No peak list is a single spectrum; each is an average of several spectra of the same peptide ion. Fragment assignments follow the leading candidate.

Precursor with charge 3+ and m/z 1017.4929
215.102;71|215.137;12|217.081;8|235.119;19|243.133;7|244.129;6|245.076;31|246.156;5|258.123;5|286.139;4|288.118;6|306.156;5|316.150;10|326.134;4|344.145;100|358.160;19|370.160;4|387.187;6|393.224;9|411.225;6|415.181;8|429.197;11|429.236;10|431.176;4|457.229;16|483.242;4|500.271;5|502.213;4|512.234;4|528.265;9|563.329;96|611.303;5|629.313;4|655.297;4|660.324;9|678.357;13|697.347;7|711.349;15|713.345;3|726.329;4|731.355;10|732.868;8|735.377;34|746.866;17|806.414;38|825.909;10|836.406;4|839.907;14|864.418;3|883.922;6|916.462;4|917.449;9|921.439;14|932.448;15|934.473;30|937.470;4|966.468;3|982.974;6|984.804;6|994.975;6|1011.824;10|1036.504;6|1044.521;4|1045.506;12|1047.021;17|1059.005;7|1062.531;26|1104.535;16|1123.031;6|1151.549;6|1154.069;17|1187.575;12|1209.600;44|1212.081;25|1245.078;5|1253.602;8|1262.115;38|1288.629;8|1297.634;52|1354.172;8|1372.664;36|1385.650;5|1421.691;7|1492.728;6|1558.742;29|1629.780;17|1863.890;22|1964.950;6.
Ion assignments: b(2) at 215.102, internal EI-28 at 215.137, internal TD at 217.081, internal PH at 235.119, internal EI at 243.133, internal DK at 244.129, internal DE at 245.076, y(2) at 246.156, internal AW at 258.123, internal N[Deamidated]GI at 286.139, internal ATD at 288.118, internal PHA at 306.156, a(3) at 316.150, b(3)-18 at 326.134, b(3) at 344.145, internal DEI at 358.160, internal ATDV at 387.187, y(3) at 393.224, internal DEIA at 429.197, a(4) at 429.236, internal TDVD at 431.176, b(4) at 457.229, a(5) at 500.271, b(5) at 528.265, y(5) at 563.329, b(6)-18 at 611.303, b(6) at 629.313, internal PHAWY at 655.297, y(6) at 678.357, b(13)^2+ at 711.349, b(7)-18 at 726.329, y(7) at 735.377, b(14)^2+ at 746.866, y(8) at 806.414, b(15)^2+ at 839.907, y(15)^2+ at 883.922, y(9)-17 at 917.449, b(16)^2+ at 921.439, y(16)^2+ at 932.448, y(9) at 934.473, y(17)^2+ at 982.974, b(17)^2+ at 994.975, parent-17^3+ at 1011.824, y(10)-17 at 1045.506, y(18)^2+ at 1047.021, b(18)^2+ at 1059.005, y(10) at 1062.531, y(19)^2+ at 1104.535, b(19)^2+ at 1123.031, y(20)^2+ at 1154.069, b(11) at 1187.575, y(11) at 1209.600, y(22)-17^2+ at 1253.602, y(22)^2+ at 1262.115, y(23)-18^2+ at 1288.629, y(23)^2+ at 1297.634, y(24)^2+ at 1354.172, y(12) at 1372.664, b(13) at 1421.691, b(14) at 1492.728, y(13) at 1558.742, y(14) at 1629.780, y(16) at 1863.890, y(17) at 1964.950
Rank 1: VDEIATDVDKTPHAWYFQQAGN[Deamidated]GIFAR [99%]
Modified residues: deamidation on N22; Elemental formula: C138H200N36O43; Cleavages seen: 23 of 26; Protein's organism: Escherichia coli

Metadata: Organism of origin: Escherichia coli. The technique used to fragment the peptides was HCD.